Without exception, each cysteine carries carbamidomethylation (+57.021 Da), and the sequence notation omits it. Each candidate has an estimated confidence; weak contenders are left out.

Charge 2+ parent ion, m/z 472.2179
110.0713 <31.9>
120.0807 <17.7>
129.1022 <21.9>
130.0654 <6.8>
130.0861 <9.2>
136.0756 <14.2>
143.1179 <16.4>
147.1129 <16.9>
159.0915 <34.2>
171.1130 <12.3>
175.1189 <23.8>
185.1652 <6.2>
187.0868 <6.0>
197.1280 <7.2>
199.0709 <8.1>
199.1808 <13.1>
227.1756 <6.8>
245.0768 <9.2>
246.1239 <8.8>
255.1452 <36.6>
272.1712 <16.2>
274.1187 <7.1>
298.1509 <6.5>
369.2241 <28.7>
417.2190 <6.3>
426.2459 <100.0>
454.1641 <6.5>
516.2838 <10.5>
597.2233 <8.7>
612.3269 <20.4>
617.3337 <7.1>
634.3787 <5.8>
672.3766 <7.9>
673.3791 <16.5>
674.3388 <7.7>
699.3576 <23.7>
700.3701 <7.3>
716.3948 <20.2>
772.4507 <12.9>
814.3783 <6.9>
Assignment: EDSWGPPR [99%]
Molecular formula: C41H58N12O14
Monoisotopic mass: 942.4195 Da
Precursor mass error: +1.8 ppm
Bonds covered: 7 of 7
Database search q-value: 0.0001
Measured neutral mass: 942.421 Da
Residues the ladder does not order: none
Matched peaks:
  175.12 y1 +R
  272.17 y2 +P
  369.22 y3 +P
  426.25 y4 +G
  612.33 y5 +W
  699.36 y6 +S
  814.38 y7 +D
  245.08 b2 +ED
  255.15 y2-NH3
  298.15 y5-NH3²⁺
  246.12 internal SW-CO
  274.12 internal SW
  159.09 immonium W

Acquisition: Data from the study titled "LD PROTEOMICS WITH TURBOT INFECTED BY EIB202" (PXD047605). The sample was obtained from Scophthalmus maximus. The protein sample was treated with trypsin for digestion. The mass spectrometer used was Q Exactive HF, with HCD as the fragmentation method.